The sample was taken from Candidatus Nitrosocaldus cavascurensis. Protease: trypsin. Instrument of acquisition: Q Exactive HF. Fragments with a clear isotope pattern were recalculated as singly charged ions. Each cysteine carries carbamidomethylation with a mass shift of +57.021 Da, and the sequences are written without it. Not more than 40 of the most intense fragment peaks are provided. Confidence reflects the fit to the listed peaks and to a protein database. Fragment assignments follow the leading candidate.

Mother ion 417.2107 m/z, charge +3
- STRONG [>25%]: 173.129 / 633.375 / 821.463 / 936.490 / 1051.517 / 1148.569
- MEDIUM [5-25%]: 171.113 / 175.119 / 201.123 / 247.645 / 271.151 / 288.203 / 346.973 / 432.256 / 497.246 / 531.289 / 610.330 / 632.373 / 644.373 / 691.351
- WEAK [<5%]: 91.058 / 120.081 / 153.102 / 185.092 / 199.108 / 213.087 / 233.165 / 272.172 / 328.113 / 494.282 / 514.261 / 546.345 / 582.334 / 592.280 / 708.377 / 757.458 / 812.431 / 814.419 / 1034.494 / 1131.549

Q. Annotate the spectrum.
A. 175.119 (y1), 494.282 (y3), 247.645 (y3 2+), 708.377 (y5), 821.463 (y6), 936.490 (y7), 1051.517 (y8), 1148.569 (y9), 199.108 (b2), 592.280 (y4-NH3), 691.351 (y5-NH3), 1034.494 (y8-NH3), 1131.549 (y9-NH3), 171.113 (a2), 185.092 (int(PD-CO)), 213.087 (int(PD)), 328.113 (int(PDD))

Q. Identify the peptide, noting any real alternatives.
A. TPDDIVDRYR
Confidence in the match: 99%